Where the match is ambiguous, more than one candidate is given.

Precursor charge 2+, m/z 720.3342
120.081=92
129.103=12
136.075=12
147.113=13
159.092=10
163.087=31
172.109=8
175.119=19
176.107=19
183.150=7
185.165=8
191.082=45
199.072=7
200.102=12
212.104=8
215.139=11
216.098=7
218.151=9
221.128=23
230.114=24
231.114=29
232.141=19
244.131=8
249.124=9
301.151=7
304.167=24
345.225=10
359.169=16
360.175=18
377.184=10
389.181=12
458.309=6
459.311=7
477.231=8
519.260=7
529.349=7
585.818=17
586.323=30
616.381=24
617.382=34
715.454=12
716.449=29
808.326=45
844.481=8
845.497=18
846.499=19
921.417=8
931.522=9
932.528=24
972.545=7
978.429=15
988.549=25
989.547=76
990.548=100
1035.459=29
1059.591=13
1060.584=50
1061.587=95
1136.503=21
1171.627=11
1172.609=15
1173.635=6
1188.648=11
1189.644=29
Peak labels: 147.113 is y1; 218.151 is y2; 477.231 is y5; 808.326 is y8; 921.417 is y9; 978.429 is y10; 1035.459 is y11; 1136.503 is y12; 191.082 is b1; 304.167 is b2; 519.260 is b5; 129.103 is y1-H2O; 163.087 is a1; 216.098 is internal TGG; 120.081 is F immonium
Best candidate: (+43.01)-FLTGGIGNC(+57.02)GSDAK [0.90]
Modified residues: carbamylation on the N-terminus and carbamidomethylation on C9 | Chemical formula: C59H94N18O22S | Theoretical neutral mass: 1438.6511 Da | Mass error: +1.9 ppm | Intensity explained: 27% | Bond coverage: 9 of 13 | Observed mass: 1438.654 Da

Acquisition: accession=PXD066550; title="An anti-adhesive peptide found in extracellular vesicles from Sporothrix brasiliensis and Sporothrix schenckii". This one is from Sporothrix sp. Digestion: trypsin. Instrument: Orbitrap Exploris 480 (fragmentation by HCD).